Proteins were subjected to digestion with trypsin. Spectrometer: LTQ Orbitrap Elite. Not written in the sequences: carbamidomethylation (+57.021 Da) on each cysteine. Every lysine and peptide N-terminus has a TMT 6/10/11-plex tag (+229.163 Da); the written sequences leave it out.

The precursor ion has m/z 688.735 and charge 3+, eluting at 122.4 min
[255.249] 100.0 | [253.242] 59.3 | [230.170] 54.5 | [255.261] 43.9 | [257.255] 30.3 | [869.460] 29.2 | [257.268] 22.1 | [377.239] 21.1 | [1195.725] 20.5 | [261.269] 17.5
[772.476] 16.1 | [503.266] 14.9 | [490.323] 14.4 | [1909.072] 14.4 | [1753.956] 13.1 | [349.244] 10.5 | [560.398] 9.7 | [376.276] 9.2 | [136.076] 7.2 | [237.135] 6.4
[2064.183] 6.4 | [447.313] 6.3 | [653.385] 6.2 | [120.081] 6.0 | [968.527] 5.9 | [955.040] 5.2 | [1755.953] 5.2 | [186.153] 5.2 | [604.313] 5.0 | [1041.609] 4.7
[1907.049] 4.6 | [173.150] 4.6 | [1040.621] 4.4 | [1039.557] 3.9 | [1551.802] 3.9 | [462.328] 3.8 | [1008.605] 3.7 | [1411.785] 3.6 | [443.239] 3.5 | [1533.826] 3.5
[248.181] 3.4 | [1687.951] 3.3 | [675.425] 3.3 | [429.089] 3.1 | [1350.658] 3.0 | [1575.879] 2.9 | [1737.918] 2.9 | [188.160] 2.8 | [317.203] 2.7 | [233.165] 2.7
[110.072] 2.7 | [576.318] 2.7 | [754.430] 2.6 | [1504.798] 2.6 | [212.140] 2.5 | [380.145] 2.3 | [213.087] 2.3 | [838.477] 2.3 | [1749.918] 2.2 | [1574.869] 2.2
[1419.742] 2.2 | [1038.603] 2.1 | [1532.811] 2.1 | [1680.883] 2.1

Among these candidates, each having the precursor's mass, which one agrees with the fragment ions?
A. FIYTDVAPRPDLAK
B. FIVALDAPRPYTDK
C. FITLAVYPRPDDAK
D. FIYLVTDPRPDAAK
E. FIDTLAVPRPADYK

A, peptide FIYTDVAPRPDLAK.

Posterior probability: 99%
Fragment assignments:
| m/z | ion |
|---|---|
| 230.170 | cleaved tag |
| 869.460 | b5 |
| 377.239 | b1 |
| 1195.725 | y9 |
| 772.476 | y5 |
| 490.323 | b2 |
| 349.244 | a1 |
| 560.398 | y3 |
| 376.276 | y1 |
| 136.076 | imm(Y) |
| 2064.183 | p |
| 447.313 | y2 |
| 653.385 | b3 |
| 120.081 | imm(F) |
| 968.527 | b6 |
| 1039.557 | b7 |
| 462.328 | a2 |
| 1008.605 | y7-NH3 |
| 1687.951 | y13 |
| 675.425 | y4 |
| 1575.879 | y12 iso1 |
| 754.430 | b4 |
| 1504.798 | b11 |
| 380.145 | internal YTD |
| 1574.869 | y12 |